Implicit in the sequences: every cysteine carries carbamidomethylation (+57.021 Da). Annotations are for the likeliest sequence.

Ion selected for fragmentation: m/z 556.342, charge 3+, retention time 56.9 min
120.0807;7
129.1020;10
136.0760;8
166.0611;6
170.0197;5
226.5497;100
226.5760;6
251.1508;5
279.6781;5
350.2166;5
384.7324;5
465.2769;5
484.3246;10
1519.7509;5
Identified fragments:
251.1508	b2
350.2166	b3
384.7324	b7-H2O^2
484.3246	y4
Potential peptides:
1) LHVVHLSAAAALPLVR - toss-up
Observed mass: 1666.004 Da

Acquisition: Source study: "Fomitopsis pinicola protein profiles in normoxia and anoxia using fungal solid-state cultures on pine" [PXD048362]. The specimen is from Fomitopsis pinicola. The sample was digested using trypsin. Recorded on Orbitrap Exploris 480.